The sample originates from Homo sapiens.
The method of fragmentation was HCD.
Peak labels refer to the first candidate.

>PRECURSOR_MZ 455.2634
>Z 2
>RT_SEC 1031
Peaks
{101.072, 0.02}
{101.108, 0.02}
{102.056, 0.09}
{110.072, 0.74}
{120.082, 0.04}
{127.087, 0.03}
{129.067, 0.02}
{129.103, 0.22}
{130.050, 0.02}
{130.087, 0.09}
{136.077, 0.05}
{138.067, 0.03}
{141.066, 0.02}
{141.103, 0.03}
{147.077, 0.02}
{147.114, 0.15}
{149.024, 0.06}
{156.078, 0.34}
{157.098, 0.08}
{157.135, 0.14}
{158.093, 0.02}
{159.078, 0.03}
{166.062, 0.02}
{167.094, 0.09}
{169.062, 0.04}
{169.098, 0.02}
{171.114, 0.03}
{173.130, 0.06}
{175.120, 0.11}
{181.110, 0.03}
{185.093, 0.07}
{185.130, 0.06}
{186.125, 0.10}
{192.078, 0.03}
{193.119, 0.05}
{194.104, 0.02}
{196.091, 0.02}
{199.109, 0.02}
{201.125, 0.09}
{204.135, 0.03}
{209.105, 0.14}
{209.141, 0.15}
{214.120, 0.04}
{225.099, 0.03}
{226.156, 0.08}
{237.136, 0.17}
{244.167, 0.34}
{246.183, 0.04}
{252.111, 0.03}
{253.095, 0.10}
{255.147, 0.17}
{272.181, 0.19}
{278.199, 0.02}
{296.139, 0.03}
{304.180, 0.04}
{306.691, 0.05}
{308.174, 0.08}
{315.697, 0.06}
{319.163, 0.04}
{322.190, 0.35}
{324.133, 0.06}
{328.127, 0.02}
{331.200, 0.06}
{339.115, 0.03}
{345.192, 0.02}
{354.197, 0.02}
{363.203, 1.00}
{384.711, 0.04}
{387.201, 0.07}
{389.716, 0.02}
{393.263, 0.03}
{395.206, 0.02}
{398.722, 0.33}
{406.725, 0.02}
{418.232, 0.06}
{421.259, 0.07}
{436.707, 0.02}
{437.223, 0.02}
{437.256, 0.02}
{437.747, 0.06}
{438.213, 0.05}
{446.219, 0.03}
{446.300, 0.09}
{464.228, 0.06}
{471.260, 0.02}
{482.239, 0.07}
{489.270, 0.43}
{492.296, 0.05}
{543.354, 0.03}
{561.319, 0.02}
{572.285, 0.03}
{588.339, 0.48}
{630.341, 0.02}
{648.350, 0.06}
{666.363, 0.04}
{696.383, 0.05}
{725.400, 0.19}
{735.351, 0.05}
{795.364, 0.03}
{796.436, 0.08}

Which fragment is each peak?
147.114 = y1 +K, 244.167 = y2 +P, 331.200 = y3 +S, 418.232 = y4 +S, 489.270 = y5 +A, 588.339 = y6 +V, 725.400 = y7 +H, 363.203 = y7 2+, 796.436 = y8 +A, 398.722 = y8 2+, 185.130 = b2 +LA, 322.190 = b3 +H, 421.259 = b4 +V, 492.296 = b5 +A, 666.363 = b7 +SS, 129.103 = y1-H2O, 130.087 = y1-NH3, 226.156 = y2-H2O, 471.260 = y5-H2O, 354.197 = y7-H2O 2+, 389.716 = y8-H2O 2+, 304.180 = b3-H2O, 561.319 = b6-H2O, 648.350 = b7-H2O, 157.135 = a2, 393.263 = a4, 141.066 = int(AS-H2O), 157.098 = int(SP-CO), 159.078 = int(AS), 171.114 = int(VA), 181.110 = int(AH-CO), 185.093 = int(SP), 209.105 = int(AH), 209.141 = int(HV-CO), 237.136 = int(HV), 308.174 = int(AHV), 395.206 = int(HVAS), 101.108 = K immonium, 110.072 = H immonium

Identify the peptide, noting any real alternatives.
{"LAHVASSPK": "high, 99%"}